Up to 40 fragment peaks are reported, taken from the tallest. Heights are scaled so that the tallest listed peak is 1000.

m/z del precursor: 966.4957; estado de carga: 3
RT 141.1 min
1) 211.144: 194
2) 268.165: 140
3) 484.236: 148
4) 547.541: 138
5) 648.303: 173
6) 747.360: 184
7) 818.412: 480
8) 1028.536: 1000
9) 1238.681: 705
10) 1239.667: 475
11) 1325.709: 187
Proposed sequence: EDDVLMNLFVPAVESPLPLAVTDAEGR
Certainty: 60%
Interpreted peaks: int. PL at 211.144; int. VPA at 268.165; y6 at 648.303; y7 at 747.360; y8 at 818.412; y10 at 1028.536; y12 at 1238.681; y13 at 1325.709

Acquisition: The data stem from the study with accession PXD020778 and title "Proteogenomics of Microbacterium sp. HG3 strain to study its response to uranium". The biological source of the sample is Microbacterium sp. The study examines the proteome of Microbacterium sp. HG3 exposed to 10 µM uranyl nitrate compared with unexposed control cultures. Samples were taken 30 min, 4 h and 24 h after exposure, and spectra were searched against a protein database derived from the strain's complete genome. Experimental condition: strain: HG3. Proteins were cut into peptides with trypsin. Mass spectrometer used: Q Exactive HF.